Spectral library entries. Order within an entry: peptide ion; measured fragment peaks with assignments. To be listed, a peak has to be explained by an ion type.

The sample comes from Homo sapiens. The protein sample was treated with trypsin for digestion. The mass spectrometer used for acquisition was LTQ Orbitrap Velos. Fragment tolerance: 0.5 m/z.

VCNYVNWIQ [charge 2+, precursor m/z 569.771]
260.15[12.47] [y2]
317.21[2.14] [b3]
446.27[39.04] [y3]
447.15[2.53] [y3 isotope]
463.18[12.52] [b4-NH3]
480.19[17.59] [b4]
481.17[2.58] [b4 isotope]
542.27[2.88] [y4-H2O]
551.28[20.24] [a5]
560.24[100.00] [y4]
579.23[56.30] [b5]
580.14[7.90] [b5 isotope]
642.41[2.05] [y5-NH3]
659.32[11.84] [y5]
676.30[6.87] [b6-NH3]
677.18[1.73] [b6-NH3 isotope]
693.30[40.77] [b6]
694.28[7.87] [b6 isotope]
822.49[3.79] [y6]
862.39[6.67] [b7-NH3]
863.35[1.73] [b7-NH3 isotope]
879.42[19.01] [b7]
880.37[3.88] [b7 isotope]
975.47[21.96] [b8-NH3]
976.34[4.31] [b8-NH3 isotope]
992.48[39.94] [b8]
993.42[13.01] [b8 isotope]
Confidence: 99%